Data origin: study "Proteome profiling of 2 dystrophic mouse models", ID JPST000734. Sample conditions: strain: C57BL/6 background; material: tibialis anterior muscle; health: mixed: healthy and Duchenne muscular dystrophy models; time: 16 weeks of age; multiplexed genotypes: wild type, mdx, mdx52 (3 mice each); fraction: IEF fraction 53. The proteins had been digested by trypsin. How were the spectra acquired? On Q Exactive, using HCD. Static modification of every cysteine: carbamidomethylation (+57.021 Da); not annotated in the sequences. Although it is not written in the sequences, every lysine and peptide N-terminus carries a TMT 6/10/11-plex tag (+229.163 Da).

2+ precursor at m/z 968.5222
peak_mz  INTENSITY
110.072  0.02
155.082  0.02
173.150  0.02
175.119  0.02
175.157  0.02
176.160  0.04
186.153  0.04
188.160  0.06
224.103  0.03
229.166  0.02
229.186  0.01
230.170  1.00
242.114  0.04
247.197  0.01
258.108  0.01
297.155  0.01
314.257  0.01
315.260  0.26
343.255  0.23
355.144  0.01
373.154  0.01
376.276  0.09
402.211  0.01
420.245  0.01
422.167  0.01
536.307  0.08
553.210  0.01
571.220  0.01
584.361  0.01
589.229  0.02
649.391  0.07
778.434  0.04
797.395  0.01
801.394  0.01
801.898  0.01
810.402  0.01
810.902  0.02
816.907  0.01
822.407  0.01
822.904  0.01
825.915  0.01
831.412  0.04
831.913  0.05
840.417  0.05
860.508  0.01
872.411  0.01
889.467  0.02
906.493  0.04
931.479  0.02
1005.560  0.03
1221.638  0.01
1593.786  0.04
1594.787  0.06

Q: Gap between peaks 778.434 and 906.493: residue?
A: The gap amounts to 128.059; the matching residue is glutamine (Q) at residue mass 128.059.

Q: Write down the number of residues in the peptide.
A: It contains 13 residues.

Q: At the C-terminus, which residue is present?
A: It is lysine (K).

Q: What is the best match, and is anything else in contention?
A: IPGSMSEVQELCK, probability 0.99

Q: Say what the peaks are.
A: 376.276 = y1+; 536.307 = y2+; 649.391 = y3+; 778.434 = y4+; 906.493 = y5+; 1005.560 = y6+; 1221.638 = y8+; 1593.786 = y12+; 797.395 = y12++; 343.255 = b1+; 584.361 = b4+; 931.479 = b7+; 889.467 = y5-NH3+; 315.260 = a1+; 224.103 = internal PGS-H2O; 242.114 = internal PGS; 373.154 = internal PGSM; 589.229 = internal PGSMSE; 230.170 = tag ion; 1594.787 = y12+ M+1

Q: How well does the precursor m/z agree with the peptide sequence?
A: Compared with the calculated m/z (968.5178), the error amounts to +4.5 ppm.

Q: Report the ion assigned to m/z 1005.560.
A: m/z 1005.560 is due to y6+, that is, the last 6 residues (VQELCK), charge 1+.

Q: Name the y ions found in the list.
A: y1, y2, y3, y4, y5, y6, y8 and y12.

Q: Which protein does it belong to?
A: Troponin I, fast skeletal muscle (Tnni2, P13412), residues 54 to 66.